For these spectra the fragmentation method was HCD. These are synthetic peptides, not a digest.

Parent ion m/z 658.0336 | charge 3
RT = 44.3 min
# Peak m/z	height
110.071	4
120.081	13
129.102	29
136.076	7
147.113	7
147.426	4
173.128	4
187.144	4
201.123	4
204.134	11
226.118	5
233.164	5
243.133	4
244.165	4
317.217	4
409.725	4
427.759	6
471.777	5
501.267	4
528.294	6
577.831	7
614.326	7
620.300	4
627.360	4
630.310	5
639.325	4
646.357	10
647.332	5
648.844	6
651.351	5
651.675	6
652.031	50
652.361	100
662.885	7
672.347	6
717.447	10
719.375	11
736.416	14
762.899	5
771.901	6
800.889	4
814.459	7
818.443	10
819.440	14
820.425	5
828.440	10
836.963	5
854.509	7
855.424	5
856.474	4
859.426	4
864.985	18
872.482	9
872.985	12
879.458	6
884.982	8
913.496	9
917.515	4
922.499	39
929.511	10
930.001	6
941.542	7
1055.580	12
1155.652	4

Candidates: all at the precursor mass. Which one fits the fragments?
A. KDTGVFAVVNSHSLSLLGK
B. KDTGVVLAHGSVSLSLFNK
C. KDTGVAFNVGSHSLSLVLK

Option A: KDTGVFAVVNSHSLSLLGK.

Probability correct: 99%
Ions assigned: 110.071 = H immonium, 120.081 = F immonium, 129.102 = y1-H2O, 147.113 = y1, 173.128 = internal SL-CO, 201.123 = internal SL, 204.134 = y2, 226.118 = b2-H2O, 317.217 = y3, 409.725 = b8^2, 427.759 = y8^2, 501.267 = b5, 528.294 = y10^2, 577.831 = y11^2, 627.360 = y12^2, 652.031 = parent-H2O^3, 652.361 = parent-NH3^3, 662.885 = y13^2, 717.447 = y7, 719.375 = b7, 736.416 = y14^2, 762.899 = b15-H2O^2, 771.901 = b15^2, 814.459 = y16^2, 818.443 = b8, 819.440 = b16-H2O^2, 828.440 = b16^2, 854.509 = y8, 856.474 = y17-NH3^2, 864.985 = y17^2, 884.982 = b17^2, 913.496 = b18^2, 917.515 = b9, 922.499 = y18^2, 941.542 = y9, 1055.580 = y10